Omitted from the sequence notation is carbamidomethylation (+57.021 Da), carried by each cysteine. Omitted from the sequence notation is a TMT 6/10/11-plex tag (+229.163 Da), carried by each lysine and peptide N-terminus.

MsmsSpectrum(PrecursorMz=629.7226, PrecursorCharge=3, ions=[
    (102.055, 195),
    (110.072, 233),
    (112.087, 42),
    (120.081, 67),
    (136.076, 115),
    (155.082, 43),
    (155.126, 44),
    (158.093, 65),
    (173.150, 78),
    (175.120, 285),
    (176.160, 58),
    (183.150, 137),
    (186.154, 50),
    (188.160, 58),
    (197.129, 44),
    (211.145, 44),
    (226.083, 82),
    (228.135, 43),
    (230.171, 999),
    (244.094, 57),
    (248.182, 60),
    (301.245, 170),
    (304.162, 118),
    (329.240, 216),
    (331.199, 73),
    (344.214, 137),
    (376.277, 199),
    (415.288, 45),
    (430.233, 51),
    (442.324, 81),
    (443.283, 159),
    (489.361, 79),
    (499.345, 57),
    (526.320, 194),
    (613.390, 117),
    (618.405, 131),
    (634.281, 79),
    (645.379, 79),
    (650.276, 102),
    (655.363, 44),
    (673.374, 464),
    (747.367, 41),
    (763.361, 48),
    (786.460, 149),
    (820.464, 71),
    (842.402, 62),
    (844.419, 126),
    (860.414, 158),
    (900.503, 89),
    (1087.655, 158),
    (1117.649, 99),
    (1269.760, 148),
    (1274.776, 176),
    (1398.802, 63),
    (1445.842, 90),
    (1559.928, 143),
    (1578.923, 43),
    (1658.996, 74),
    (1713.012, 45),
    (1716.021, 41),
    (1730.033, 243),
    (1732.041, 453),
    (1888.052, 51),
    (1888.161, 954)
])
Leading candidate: VLGNPKSDELK - near certain, 99%
Molecular formula: C76[13C]12H150N17[15N]3O24
Precursor mass error: +0.8 ppm
Bonds covered: 8 of 10
From protein: Myosin light chain 6B (MYL6B, P14649)
Residues: 108-118
Protein's organism: Homo sapiens
Observed mass: 1886.146 Da
Order not shown by the fragments: P5-K6, S7-D8
Marked peaks: 102.055: imm(E); 230.171: intact tag; 301.245: a1; 329.240: b1; 376.277: y1; 442.324: b2; 489.361: y2; 499.345: b3; 613.390: b4; 618.405: y3; 820.464: y5; 1269.760: b8; 1274.776: y7; 1398.802: b9; 1445.842: y9

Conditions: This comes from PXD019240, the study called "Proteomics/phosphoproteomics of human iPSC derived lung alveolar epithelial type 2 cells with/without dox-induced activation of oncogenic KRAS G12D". Sample: Homo sapiens. Sample details: strain: iPSC line with NKX2-1 GFP and SFTPC tdTomato reporters; material: iPSC-derived alveolar epithelial type 2 cells; genotype: doxycycline-inducible KRAS G12D in AAVS1; extract: whole proteome; tmt mix: doxycycline vs vehicle. Proteolytic enzyme: trypsin. Measured on Q Exactive HF-X. Fragment m/z values are singly charged equivalents where a charge could be assigned, and as recorded otherwise.